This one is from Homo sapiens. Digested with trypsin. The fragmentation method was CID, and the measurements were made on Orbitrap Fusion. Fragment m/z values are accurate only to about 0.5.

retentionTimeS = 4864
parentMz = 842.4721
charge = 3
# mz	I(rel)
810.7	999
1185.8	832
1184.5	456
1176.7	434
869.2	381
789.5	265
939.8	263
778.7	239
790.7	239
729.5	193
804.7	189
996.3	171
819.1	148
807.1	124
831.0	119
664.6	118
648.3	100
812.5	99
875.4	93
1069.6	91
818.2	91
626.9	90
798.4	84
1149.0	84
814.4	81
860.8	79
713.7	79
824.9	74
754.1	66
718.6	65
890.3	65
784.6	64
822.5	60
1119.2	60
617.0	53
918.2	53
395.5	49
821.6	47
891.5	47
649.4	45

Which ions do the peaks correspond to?
* 395.5 = b3 2+
* 626.9 = b10 3+
* 648.3 = y5
* 649.4 = y5 iso1
* 664.6 = b11 3+
* 713.7 = b12 3+
* 718.6 = b6 2+
* 754.1 = b7 2+
* 784.6 = b14 3+
* 789.5 = b3
* 804.7 = y11 2+
* 869.2 = y12 2+
* 875.4 = b9 2+
* 939.8 = b10 2+
* 996.3 = b11 2+
* 1069.6 = b12 2+
* 1119.2 = b13 2+

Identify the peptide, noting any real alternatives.
(+229.16)-K(+229.16)SDEC(+57.02)K(+229.16)AEIELFVNR, almost certain

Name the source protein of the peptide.
Transmembrane 9 superfamily member 2 (TM9SF2, Q99805), residues 52 to 66.

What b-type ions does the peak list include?
b3, b6, b7, b9, b10, b11, b12, b13 and b14.

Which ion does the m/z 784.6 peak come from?
The peak at m/z 784.6 is the ion b14 3+, which here means the first 14 residues (KSDECKAEIELFVN), charge 3+.